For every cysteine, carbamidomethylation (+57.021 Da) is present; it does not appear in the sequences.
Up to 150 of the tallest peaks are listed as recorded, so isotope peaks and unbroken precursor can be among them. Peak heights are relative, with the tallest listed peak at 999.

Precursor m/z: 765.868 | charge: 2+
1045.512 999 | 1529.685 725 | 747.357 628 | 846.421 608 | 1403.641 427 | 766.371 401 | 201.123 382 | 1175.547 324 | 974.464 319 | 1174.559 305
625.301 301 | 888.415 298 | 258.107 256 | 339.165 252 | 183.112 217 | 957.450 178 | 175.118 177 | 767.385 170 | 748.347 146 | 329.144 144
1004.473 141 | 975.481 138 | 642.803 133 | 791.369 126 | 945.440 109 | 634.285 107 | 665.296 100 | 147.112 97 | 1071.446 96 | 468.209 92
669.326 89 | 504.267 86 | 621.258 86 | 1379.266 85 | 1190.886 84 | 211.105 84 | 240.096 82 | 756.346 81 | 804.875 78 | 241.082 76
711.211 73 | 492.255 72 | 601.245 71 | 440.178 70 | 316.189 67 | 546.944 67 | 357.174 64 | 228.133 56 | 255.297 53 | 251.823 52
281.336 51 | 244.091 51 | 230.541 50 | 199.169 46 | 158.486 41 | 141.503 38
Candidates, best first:
* EVQEAQVNEEEVK	95%
Modifications: none | Explained intensity: 47% | Cleavages seen: 7 of 12 | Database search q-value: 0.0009 | From protein: Ras association domain-containing protein 8 (RASSF8, Q8NHQ8) | Precursor neutral mass: 1529.721 Da
Fragment assignments:
y9 1045.51
y6 747.36
y7 846.42
a2 201.12
y8 974.46
y10 1174.56
int(QE) 258.11
b3-H2O 339.17
y8-NH3 957.45
int(QEA) 329.14
y11-H2O²⁺ 642.80
y1 147.11
b4-H2O 468.21
y4 504.27
b2-H2O 211.11
int(QE-H2O) 240.10
b3 357.17
int(VQ) 228.13
int(NE) 244.09

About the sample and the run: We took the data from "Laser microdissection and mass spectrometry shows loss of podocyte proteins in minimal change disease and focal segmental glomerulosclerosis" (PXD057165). Taxonomy: Homo sapiens. Sample conditions: material: kidney glomeruli (laser-microdissected, FFPE biopsy); clinical group: membranous nephropathy. Cleaved with trypsin. The experiment used Q Exactive as its mass spectrometer.